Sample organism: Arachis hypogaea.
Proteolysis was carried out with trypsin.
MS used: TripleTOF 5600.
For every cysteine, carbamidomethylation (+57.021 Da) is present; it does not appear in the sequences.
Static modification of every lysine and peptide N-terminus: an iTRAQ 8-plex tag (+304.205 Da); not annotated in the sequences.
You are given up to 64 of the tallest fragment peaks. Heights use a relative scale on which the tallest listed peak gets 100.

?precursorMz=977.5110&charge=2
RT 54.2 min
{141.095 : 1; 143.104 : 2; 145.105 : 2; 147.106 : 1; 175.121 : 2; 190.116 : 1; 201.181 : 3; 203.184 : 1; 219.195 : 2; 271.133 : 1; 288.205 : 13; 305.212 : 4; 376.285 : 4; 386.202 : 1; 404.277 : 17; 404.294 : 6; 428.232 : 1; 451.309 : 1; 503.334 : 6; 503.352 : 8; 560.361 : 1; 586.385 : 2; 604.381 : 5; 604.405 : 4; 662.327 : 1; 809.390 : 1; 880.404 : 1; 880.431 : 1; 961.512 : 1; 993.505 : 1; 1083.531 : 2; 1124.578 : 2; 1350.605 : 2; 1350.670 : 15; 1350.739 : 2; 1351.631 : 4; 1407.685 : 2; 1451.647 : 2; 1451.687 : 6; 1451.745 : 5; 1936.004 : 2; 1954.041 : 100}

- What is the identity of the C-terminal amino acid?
  Arginine, written R.

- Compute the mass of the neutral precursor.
  The m/z less the proton mass (1.00728), all multiplied by 2, is 1953.007 Da.

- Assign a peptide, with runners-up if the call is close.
  VVTPEMLAFMQDLR
Confidence in the match: very strong
Next best: none

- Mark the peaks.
  parent+ (1954.041) | b1+ (404.277) | y11+ (1350.670) | y2+ (288.205) | b2+ (503.352) | y12+ (1451.687) | cleaved tag (305.212) | b3+ (604.405) | a1+ (376.285) | y1+ (175.121) | b3-H2O+ (586.385) | y9+ (1124.578) | y5+ (662.327) | y8+ (993.505) | b6+ (961.512) | y7+ (880.431) | y6+ (809.390) | y3-NH3+ (386.202)

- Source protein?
  Phosphomannomutase (A0A1N7TA48), residues 24 to 37 (not unique: other genes encoding it, 1).

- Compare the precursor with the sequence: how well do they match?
  The calculated m/z comes out at 977.5258, for an error of -15.1 ppm.

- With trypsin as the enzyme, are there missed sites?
  No.